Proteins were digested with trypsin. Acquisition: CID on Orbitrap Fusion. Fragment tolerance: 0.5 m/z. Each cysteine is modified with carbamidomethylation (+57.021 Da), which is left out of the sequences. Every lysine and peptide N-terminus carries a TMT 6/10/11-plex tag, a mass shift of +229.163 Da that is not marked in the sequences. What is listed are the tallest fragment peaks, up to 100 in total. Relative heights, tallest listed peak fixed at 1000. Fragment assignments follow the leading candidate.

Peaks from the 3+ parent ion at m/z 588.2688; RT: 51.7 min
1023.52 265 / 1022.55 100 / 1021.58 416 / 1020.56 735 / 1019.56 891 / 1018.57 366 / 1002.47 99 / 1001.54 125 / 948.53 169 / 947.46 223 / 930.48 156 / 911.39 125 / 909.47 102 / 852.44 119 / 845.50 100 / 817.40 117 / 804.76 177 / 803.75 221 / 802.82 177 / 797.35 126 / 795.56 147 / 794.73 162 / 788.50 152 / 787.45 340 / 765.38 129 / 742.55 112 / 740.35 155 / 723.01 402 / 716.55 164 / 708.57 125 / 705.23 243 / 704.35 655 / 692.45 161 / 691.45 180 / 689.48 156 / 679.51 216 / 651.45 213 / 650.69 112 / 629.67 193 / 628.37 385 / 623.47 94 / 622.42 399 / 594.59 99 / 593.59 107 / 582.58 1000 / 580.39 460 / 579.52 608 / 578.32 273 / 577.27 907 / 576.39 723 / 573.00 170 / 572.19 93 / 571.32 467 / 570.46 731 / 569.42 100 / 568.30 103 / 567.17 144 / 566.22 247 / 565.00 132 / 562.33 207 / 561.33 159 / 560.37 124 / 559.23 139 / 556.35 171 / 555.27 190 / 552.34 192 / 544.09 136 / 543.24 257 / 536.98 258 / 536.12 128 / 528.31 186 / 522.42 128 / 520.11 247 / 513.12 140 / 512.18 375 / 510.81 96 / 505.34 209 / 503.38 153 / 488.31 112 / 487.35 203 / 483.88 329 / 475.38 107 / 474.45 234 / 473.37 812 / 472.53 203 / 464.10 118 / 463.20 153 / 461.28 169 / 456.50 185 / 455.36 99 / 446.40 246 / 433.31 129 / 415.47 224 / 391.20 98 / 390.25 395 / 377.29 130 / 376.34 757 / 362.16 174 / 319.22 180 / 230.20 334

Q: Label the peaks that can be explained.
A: 319.22 (y3+), 455.36 (b9++), 456.50 (y11++), 463.20 (y5+), 483.88 (b10++), 512.18 (b11++), 520.11 (y6+), 528.31 (y13++), 577.27 (y7+), 578.32 (y7+ isotope), 582.58 (parent-H2O+++), 622.42 (b13++), 679.51 (b15++), 723.01 (b16++), 740.35 (y8+), 765.38 (b7+), 797.35 (y9+), 852.44 (b8+), 909.47 (b9+), 911.39 (y11+), 1023.52 (b11+)

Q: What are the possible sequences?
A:
#1 GSYGGGGSGGGYGGGSGSR (very strong, 99%)

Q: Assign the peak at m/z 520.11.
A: m/z 520.11 = y6+; the last 6 residues (GGSGSR), charge 1+.

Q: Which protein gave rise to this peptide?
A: Keratin, type I cytoskeletal 9 (KRT9, P35527), residues 495 to 513.

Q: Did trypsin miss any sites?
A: Missed sites: 0.

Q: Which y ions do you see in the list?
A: y3, y5, y6, y7, y8, y9, y11 and y13.